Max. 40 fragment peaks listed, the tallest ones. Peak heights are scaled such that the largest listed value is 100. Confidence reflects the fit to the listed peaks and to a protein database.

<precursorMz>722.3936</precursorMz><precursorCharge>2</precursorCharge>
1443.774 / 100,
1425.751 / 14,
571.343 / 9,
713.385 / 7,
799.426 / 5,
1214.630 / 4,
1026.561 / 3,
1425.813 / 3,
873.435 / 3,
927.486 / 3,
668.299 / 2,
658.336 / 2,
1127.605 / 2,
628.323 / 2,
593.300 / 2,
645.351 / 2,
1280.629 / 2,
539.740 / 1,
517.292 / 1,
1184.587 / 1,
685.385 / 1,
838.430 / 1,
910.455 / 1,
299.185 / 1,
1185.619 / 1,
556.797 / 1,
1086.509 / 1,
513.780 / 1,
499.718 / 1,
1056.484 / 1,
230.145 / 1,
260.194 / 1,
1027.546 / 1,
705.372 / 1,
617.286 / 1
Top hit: KTSTVQNNPDVLK [almost certain, 99%]
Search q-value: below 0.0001
Measured neutral mass: 1442.773 Da
Peaks accounted for: 230.15 is b2, 260.19 is y2, 513.78 is y9++, 517.29 is b5, 571.34 is y5, 628.32 is b6-NH3, 645.35 is b6, 658.34 is y12++, 685.39 is y6, 713.39 is parent-H2O++, 799.43 is y7, 873.44 is b8, 910.46 is y8-NH3, 927.49 is y8, 1026.56 is y9, 1127.61 is y10, 1184.59 is b11, 1214.63 is y11, 1280.63 is b12-NH3, 1443.77 is parent

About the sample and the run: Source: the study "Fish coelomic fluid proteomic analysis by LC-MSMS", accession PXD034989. The digesting enzyme was trypsin. What were the spectra measured on? timsTOF Pro.